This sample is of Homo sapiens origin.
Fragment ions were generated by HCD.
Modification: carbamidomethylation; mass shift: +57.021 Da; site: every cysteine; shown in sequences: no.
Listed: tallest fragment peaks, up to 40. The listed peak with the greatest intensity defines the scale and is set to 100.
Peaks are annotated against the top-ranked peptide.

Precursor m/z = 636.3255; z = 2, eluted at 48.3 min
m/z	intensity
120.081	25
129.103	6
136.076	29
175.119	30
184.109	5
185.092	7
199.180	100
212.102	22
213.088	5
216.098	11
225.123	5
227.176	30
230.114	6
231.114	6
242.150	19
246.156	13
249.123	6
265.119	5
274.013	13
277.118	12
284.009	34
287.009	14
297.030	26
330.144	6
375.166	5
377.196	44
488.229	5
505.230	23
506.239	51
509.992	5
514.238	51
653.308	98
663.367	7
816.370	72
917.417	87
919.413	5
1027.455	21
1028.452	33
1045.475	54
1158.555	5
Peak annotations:
120.08,imm(F)
136.08,imm(Y)
175.12,y1
199.18,a2
212.10,internal QT-H2O
227.18,b2
230.11,internal QT
242.15,internal LQ
246.16,y2
249.12,internal FE-CO
265.12,internal TY
277.12,internal FE
377.20,y3
488.23,y4-H2O
506.24,y4
514.24,y8-H2O^2
653.31,y5
816.37,y6
917.42,y7
1027.46,y8-H2O
1028.45,y8-NH3
1045.48,y8
1158.56,y9
Leading candidate: ILQTYFEMAR [0.99]
Modified residues: none; Calculated monoisotopic mass: 1270.6380 Da; Precursor error: -1.2 ppm; Backbone bonds with an ion: 9 of 9; Organism: Homo sapiens; Precursor neutral mass: 1270.636 Da; Stretches of unproven order: none